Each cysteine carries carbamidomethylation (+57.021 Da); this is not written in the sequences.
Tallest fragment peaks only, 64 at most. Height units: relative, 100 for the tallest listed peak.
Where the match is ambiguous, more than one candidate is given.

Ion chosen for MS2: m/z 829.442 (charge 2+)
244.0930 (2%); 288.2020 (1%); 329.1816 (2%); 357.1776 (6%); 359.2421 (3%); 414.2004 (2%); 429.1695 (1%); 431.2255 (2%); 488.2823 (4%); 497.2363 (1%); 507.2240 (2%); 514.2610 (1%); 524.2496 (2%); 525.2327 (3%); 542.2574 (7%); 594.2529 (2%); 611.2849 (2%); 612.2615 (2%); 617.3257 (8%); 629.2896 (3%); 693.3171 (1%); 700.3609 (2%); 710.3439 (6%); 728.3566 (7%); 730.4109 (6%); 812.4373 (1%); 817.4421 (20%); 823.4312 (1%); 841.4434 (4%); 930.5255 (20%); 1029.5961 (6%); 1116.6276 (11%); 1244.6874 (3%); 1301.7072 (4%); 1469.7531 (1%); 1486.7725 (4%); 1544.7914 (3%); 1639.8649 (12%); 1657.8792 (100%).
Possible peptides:
1) LGGEGQSVLSLEEALR - 0.99
Intensity explained: 90% | Source protein: Threonine--tRNA ligase (thrS, B8GZS7) | Taxon: Caulobacter vibrioides | Neutral mass: 1656.869 Da | Stretches of unproven order: G2-E4, L15-R16
Ion assignments:
  244.0930 int. GGE
  288.2020 y2
  329.1816 a4
  357.1776 b4
  359.2421 y3
  414.2004 b5
  488.2823 y4
  514.2610 a6
  524.2496 b6-H2O
  525.2327 b6-NH3
  542.2574 b6
  611.2849 b7-H2O
  612.2615 b7-NH3
  617.3257 y5
  629.2896 b7
  700.3609 a8
  710.3439 b8-H2O
  728.3566 b8
  730.4109 y6
  817.4421 y7
  823.4312 b9-H2O
  841.4434 b9
  930.5255 y8
  1029.5961 y9
  1116.6276 y10
  1244.6874 y11
  1301.7072 y12
  1469.7531 y14-H2O
  1544.7914 y15
  1657.8792 precursor

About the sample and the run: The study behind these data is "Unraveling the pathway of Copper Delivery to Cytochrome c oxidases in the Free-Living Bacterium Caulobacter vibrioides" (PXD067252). Sample species: Caulobacter vibrioides NA1000. Sample details: strain: NA1000; material: whole cells. The protease here was trypsin. The instrument used was timsTOF Pro.